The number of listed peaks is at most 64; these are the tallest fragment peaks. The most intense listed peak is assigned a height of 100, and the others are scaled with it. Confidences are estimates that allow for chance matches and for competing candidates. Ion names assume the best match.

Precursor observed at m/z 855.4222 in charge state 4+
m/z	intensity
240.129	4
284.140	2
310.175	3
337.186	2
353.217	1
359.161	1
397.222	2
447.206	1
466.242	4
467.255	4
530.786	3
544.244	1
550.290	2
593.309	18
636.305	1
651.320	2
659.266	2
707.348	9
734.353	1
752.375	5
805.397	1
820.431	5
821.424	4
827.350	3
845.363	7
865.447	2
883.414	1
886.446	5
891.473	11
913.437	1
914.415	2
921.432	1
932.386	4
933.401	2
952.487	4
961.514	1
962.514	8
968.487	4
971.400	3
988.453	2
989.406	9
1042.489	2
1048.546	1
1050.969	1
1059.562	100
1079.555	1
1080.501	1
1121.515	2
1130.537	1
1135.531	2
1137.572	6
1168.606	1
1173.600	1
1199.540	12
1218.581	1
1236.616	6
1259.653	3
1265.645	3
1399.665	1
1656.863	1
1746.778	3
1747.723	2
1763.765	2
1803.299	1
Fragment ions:
- y2, 310.175
- y4, 593.309
- y5, 707.348
- y6, 820.431
- y7, 891.473
- y8, 962.514
- y9, 1059.562
- y16(2+), 952.487
- b5, 659.266
- b7, 845.363
- b8, 932.386
- b9, 989.406
- b11, 1199.540
- b16, 1763.765
- b19(2+), 1080.501
- b7-H2O, 827.350
- b9-H2O, 971.400
- b16-NH3, 1746.778
- internal-PW, 284.140
- internal-LPAA, 353.217
- internal-PLW, 397.222
Leading candidate: TLHC(+57.02)M(+15.99)SVSGPITNTM(+15.99)TPLWSLPAAINPWYK [near certain, 99%]
Modifications: carbamidomethylation on C4, oxidation on M5 and oxidation on M15 | Calculated mass: 3417.6560 Da | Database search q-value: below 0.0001 | Protein: Cytochrome P450 (SMACR_07502, A0A8S8ZDS4) | Precursor neutral mass: 3417.660 Da | Order not shown by the fragments: T1-M5, S6-V7, P10-I11, T12-T14, M15-T16, P17-W19, S20-L21, P27-W28, Y29-K30

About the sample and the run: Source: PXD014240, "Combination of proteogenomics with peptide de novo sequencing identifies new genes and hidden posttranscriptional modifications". Sample from Sordaria macrospora. Conditions of this sample: strain: R19027 (wild type); genotype: wild type; genome: PRJNA391581; material: mycelium; time: 7 days; medium: BMM liquid medium; method: trypsin digestion, pH 8. Digest: trypsin.